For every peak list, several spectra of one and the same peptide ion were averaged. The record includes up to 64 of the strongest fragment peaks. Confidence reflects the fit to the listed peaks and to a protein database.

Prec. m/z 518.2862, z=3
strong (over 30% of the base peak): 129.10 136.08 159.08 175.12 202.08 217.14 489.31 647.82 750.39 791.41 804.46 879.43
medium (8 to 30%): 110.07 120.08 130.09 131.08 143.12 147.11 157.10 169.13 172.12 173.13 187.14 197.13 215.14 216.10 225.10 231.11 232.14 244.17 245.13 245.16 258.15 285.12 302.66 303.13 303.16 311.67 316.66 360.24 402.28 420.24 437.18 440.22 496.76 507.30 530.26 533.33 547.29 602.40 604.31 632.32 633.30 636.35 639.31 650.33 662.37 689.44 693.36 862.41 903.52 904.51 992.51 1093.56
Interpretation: QTHSPVVDSISVKR [99%]
Modifications: none | Chemical formula: C66H113N21O22 | Share of listed intensity explained: 23% | Bonds covered: 8 of 13 | From protein: Large ribosomal subunit protein bL19 (rplS, P0A7K6) | Organism: Escherichia coli | Order taken from the database: Q1-T2, H3-V6, V12-K13
Ions assigned: 175.12 = y1; 402.28 = y3; 489.31 = y4; 245.16 = y4++; 602.40 = y5; 689.44 = y6; 804.46 = y7; 903.52 = y8; 662.37 = y12++; 650.33 = b6; 437.18 = b4-NH3; 632.32 = b6-H2O; 633.30 = b6-NH3; 316.66 = b6-H2O++; 110.07 = immonium H

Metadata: The sample comes from Escherichia coli. How were the ions fragmented? By HCD.